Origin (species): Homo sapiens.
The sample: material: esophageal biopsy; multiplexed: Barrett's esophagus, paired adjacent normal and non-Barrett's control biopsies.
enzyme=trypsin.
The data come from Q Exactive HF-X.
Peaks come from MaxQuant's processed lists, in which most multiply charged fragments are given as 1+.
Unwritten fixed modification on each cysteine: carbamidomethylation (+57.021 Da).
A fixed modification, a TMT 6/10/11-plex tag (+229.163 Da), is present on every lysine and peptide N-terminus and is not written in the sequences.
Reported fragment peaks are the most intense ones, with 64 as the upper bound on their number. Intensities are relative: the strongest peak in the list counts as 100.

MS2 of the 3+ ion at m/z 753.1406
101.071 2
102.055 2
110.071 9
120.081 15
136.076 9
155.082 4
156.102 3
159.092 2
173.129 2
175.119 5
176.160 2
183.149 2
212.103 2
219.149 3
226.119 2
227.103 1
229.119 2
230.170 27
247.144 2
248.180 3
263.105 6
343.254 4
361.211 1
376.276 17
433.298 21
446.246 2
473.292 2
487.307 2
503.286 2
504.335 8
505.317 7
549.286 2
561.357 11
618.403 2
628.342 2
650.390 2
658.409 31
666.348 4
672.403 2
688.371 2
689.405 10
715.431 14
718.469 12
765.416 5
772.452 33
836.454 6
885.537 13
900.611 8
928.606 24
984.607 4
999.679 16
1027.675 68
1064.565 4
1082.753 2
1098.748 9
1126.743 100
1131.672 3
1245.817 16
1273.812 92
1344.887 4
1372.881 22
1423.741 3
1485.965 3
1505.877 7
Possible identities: {"MKPLVVFVLGGPGAGK": 0.99}
Formula: C98[13C]12H184N21[15N]3O23S | Calculated monoisotopic mass: 2256.4001 Da | Precursor error: -0.0 ppm | Protein: UMP-CMP kinase (CMPK1, P30085) | Protein positions: 1-16 | Species: Homo sapiens | Stretches of unproven order: P3-L4
Ion assignments: 376.276 [y1], 433.298 [y2], 504.335 [y3], 561.357 [y4], 658.409 [y5], 715.431 [y6], 772.452 [y7], 885.537 [y8], 984.607 [y9], 1131.672 [y10], 361.211 [b1], 718.469 [b2], 928.606 [b4], 1027.675 [b5], 1126.743 [b6], 1273.812 [b7], 1372.881 [b8], 1485.965 [b9], 487.307 [y3-NH3], 900.611 [a4], 999.679 [a5], 1098.748 [a6], 1245.817 [a7], 1344.887 [a8], 155.082 [internal GP], 212.103 [internal GGP], 219.149 [internal VF-CO], 226.119 [internal PGA], 247.144 [internal VF], 120.081 [immonium F], 230.170 [intact tag]